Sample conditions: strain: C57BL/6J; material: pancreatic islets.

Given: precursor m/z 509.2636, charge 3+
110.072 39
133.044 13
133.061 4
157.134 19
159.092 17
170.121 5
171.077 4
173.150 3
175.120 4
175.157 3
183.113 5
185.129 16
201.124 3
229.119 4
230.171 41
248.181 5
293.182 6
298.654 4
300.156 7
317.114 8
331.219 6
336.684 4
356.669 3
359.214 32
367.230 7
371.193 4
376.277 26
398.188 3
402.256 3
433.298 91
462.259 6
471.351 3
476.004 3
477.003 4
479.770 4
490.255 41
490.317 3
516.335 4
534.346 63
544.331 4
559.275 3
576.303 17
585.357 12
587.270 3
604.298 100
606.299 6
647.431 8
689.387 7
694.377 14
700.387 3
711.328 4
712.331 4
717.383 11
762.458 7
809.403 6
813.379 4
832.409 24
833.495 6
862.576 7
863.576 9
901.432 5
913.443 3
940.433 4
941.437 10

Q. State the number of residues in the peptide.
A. A total of 9 residues.

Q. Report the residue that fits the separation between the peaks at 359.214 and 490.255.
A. Here the gap is 131.041, a match for methionine (M) with its residue mass of 131.040.

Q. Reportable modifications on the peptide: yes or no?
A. Yes, it carries a TMT 6/10/11-plex tag on the N-terminus, deamidation on N5, carbamidomethylation on C6 and a TMT 6/10/11-plex tag on K9.

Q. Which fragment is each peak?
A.
| m/z | ion |
|---|---|
| 376.277 | y1 +K[+229.1629] |
| 433.298 | y2 +G |
| 534.346 | y3 +T |
| 694.377 | y4 +C[+57.0215] |
| 809.403 | y5 +N[+0.9840] |
| 359.214 | b1 +[+229.1629]-E |
| 490.255 | b2 +M |
| 604.298 | b3 +N |
| 717.383 | b4 +I |
| 832.409 | b5 +N[+0.9840] |
| 516.335 | y3-H2O |
| 587.270 | b3-NH3 |
| 331.219 | a1 |
| 462.259 | a2 |
| 576.303 | a3 |
| 689.387 | a4 |
| 201.124 | internal IN[+0.9840]-CO |
| 229.119 | internal IN[+0.9840] |
| 133.044 | immonium C(cam) |
| 230.171 | cleaved tag |

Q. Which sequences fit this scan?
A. [+229.1629]-EMNIN[+0.9840]C[+57.0215]TGK[+229.1629]
Probability correct: 99%

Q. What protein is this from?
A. N-acetylated-alpha-linked acidic dipeptidase 2 (Naalad2, Q9CZR2), residues 181 to 189.

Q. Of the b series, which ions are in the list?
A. b1, b2, b3, b4 and b5.